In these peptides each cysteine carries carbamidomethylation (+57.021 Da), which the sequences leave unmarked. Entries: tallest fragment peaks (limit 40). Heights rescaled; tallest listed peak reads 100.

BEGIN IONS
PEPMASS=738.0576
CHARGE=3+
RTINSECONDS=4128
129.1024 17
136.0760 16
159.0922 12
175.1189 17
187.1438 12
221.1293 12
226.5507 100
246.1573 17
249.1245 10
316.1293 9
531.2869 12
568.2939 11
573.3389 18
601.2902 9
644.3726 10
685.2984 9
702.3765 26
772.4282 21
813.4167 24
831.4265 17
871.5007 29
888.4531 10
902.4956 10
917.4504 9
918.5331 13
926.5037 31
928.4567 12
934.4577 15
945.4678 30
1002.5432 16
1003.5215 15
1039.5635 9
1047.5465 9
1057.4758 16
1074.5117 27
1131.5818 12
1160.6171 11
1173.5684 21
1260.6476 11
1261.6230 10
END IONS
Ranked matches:
1) MVKPEEVLIVENEEGEIVR, near certain, 99%
Elemental formula: C96H162N24O33S | Explained intensity: 33% | Bond coverage: 9 of 18 | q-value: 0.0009 | Precursor neutral mass: 2211.151 Da
Peak labels:
y1 175.1189
y5 573.3389
y6 702.3765
b7 813.4167
y7 831.4265
b8 926.5037
y8 945.4678
y9-NH3 1057.4758
y9 1074.5117
y10 1173.5684

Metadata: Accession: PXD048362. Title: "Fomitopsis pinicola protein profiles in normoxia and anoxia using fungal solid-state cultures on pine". The sample material stems from Fomitopsis pinicola. The digestion used trypsin. Tandem mass spectra were obtained on Orbitrap Exploris 480.